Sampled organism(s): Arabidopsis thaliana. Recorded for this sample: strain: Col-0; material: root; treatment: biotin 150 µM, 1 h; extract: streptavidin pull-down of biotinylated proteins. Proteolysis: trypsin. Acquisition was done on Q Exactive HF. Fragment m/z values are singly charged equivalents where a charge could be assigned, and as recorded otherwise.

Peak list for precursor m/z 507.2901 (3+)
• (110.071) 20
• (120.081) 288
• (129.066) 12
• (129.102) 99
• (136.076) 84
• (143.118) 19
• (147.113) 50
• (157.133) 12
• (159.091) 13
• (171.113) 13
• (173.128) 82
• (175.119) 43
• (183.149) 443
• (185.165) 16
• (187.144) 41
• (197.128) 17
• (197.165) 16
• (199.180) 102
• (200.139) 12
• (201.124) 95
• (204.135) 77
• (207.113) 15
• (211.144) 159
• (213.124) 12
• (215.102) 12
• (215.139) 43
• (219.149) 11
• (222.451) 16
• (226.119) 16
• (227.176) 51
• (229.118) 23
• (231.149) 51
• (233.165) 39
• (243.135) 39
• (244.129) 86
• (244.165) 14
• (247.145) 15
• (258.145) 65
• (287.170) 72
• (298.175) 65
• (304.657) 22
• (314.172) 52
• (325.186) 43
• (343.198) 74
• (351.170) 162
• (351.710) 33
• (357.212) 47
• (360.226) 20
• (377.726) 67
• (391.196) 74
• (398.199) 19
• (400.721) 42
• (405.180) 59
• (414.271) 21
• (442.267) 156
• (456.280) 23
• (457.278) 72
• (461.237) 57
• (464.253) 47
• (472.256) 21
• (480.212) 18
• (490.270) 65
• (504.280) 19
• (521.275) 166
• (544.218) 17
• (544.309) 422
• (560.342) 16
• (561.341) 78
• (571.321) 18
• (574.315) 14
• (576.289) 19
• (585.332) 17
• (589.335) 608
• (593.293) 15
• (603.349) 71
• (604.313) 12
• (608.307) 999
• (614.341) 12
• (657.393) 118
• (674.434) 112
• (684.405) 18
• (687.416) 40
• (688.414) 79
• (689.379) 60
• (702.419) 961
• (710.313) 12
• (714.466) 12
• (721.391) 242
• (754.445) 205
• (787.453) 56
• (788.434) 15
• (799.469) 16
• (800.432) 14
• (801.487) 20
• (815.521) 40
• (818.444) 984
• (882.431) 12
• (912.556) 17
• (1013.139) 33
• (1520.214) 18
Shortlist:
  KDVVFLPISGLM[+15.9949]GK: firm
Molecular formula: C70H118N16O19S; Bonds covered: 12 of 13; Order taken from the database: K1-D2
Fragment ions: 147.113 is y1, 204.135 is y2, 351.170 is y3, 464.253 is y4, 521.275 is y5, 608.307 is y6, 304.657 is y6²⁺, 721.391 is y7, 818.444 is y8, 244.129 is b2, 343.198 is b3, 442.267 is b4, 589.335 is b5, 702.419 is b6, 351.710 is b6²⁺, 799.469 is b7, 912.556 is b8, 129.102 is y1-H2O, 287.170 is y3-CH4SO, 457.278 is y5-CH4SO, 544.309 is y6-CH4SO, 657.393 is y7-CH4SO, 754.445 is y8-CH4SO, 800.432 is y8-H2O, 400.721 is y8-H2O²⁺, 226.119 is b2-H2O, 325.186 is b3-H2O, 213.124 is b4-NH3²⁺, 571.321 is b5-H2O, 684.405 is b6-H2O, 414.271 is a4, 561.341 is a5, 143.118 is int. GL-CO, 171.113 is int. GL, 173.128 is int. IS-CO, 183.149 is int. LP-CO, 201.124 is int. IS, 211.144 is int. LP, 215.102 is int. DV, 219.149 is int. VF-CO, 247.145 is int. VF, 258.145 is int. ISG, 298.175 is int. PIS, 314.172 is int. DVV, 360.226 is int. VFL, 405.180 is int. SGLM[+15.9949], 461.237 is int. DVVF, 120.081 is imm F